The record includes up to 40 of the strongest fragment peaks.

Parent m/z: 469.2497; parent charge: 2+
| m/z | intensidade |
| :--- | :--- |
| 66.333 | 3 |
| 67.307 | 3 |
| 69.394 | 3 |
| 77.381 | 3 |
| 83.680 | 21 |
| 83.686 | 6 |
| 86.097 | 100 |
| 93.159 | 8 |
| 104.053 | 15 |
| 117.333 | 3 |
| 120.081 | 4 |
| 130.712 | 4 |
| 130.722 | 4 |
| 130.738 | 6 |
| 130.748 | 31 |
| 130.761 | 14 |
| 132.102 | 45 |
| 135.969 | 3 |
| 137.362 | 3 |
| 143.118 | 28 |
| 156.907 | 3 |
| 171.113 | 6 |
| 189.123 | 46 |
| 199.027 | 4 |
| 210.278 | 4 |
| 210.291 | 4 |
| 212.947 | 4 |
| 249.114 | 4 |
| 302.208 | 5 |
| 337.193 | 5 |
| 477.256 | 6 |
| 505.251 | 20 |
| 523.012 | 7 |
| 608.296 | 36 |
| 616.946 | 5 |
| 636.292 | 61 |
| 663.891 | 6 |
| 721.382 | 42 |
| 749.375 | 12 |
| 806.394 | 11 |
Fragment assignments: 132.102 [y1], 189.123 [y2], 302.208 [y3], 505.251 [b5], 636.292 [b6], 749.375 [b7], 806.394 [b8], 171.113 [y2-H2O], 477.256 [a5], 608.296 [a6], 721.382 [a7], 86.097 [immonium L/I], 104.053 [immonium M], 120.081 [immonium F]
Likeliest peptide: GRGSFMLGL - 99%
Modified residues: none
Calculated monoisotopic mass: 936.4851 Da
Bonds covered: 4 of 8
Organism: Homo sapiens
Observed mass: 936.485 Da
Stretches of unproven order: G1-F5

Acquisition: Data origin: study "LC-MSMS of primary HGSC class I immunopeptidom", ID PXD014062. Material from Homo sapiens was analysed. The sample: material: ovarian tumor tissue; clinical group: high-grade serous ovarian carcinoma; extract: MHC class I immunoprecipitated peptides (W6/32). The experiment did not involve protease digestion of the sample. The experiment used Q Exactive HF as its mass spectrometer.